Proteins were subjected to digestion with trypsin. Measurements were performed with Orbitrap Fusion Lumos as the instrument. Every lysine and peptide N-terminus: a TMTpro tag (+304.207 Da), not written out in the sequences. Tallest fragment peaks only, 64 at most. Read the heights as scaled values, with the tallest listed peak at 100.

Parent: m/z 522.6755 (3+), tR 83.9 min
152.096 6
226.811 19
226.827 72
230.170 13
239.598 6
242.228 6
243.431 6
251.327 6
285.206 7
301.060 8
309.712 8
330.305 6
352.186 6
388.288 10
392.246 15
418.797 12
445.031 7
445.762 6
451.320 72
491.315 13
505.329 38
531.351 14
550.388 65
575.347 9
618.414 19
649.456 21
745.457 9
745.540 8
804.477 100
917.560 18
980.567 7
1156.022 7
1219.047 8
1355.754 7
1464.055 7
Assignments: b1 (392.25); y1 (451.32); b2 (505.33); y7++ (531.35); y2 (550.39); b3 (618.41); y3 (649.46); b5 (804.48); b6 (917.56)
Rank 1: SIIADIVVK (prob. 99%)
Modified residues: only the fixed ones
Molecular formula: C60[13C]14H130N12[15N]4O19
Calculated mass: 1565.0049 Da
Backbone bonds with an ion: 7 of 8
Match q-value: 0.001